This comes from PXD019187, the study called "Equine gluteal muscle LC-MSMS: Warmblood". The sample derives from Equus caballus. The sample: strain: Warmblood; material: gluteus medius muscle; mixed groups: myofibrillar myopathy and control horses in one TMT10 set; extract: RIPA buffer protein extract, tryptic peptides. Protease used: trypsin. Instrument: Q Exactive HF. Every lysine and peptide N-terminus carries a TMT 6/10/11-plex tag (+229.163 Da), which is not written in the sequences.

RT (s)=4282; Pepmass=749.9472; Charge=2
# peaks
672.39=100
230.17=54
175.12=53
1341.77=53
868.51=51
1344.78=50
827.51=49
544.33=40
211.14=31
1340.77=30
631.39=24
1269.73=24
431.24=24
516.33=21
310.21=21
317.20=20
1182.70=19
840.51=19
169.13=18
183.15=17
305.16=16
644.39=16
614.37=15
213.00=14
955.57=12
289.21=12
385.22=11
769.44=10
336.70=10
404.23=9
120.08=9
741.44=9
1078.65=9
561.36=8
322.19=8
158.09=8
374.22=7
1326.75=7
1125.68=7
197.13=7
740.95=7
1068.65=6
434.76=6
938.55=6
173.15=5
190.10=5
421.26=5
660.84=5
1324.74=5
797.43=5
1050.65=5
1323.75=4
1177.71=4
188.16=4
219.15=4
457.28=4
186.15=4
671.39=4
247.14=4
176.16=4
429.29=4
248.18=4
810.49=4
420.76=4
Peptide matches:
1. SGGLLLSRDVPR (prob. 0.99)
Modified residues: only the fixed ones
Elemental formula: C62[13C]4H116N19[15N]O19
Intensity explained: 31%
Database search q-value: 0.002
From protein: Tensin 4 (TNS4, F6VZB0)
Organism: Equus caballus
Observed mass: 1497.880 Da
Order taken from the database: L5-V10
Fragment annotation:
175.12 y1 +R
955.57 y8
1068.65 y9 +L
1125.68 y10 +G
1182.70 y11 +G
317.20 b1 +S
374.22 b2 +G
431.24 b3 +G
544.33 b4 +L
614.37 b10++
158.09 y1-NH3
938.55 y8-NH3
1050.65 y9-H2O
289.21 a1
516.33 a4
740.95 parent-H2O++
230.17 cleaved tag
741.44 parent-H2O++ isotope